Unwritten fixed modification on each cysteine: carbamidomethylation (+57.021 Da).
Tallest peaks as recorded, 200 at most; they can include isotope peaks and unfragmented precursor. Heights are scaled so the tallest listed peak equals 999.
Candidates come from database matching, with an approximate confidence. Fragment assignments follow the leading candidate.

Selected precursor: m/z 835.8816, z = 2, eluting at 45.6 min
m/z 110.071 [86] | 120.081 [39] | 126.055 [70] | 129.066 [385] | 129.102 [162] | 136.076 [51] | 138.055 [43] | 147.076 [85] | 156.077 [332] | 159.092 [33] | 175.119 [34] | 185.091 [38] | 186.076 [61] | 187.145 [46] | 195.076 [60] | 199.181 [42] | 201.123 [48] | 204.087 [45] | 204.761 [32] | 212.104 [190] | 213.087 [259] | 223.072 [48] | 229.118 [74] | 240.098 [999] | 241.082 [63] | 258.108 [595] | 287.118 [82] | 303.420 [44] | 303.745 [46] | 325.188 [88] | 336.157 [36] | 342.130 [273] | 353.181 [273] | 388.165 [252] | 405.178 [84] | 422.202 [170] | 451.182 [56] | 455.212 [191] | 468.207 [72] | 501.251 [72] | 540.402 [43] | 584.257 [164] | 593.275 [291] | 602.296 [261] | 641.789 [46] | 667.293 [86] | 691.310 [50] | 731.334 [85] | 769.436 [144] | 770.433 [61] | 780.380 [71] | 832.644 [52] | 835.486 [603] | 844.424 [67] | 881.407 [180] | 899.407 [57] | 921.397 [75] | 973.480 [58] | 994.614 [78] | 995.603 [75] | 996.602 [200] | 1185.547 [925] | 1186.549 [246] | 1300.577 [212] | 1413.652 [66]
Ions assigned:
240.098 → b2-H2O
1185.547 → y10
258.108 → b2
156.077 → y1
593.275 → y10^2
353.181 → b3-H2O
342.130 → internal PDE
602.296 → y5
213.087 → internal DP
388.165 → y3
1186.549 → y10 isotope
1300.577 → y11
455.212 → internal PDEL
584.257 → internal PDELE
110.071 → Imm-H
731.334 → y6
287.118 → y2
229.118 → internal LD
501.251 → y4
468.207 → b4-H2O
844.424 → y7
1413.652 → y12
241.082 → b2-NH3
973.480 → y8
201.123 → internal LD-CO
641.789 → y11-H2O^2
185.091 → internal DP-CO
Potential peptides:
1) EQLDPDELETITMH (very high, 99%)
Mods: none
Cleavages seen: 11 of 13
Species: Homo sapiens
Measured neutral mass: 1669.749 Da
Order not shown by the fragments: E1-Q2, P5-D6

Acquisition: Sample: Homo sapiens. The spectra were recorded with HCD fragmentation.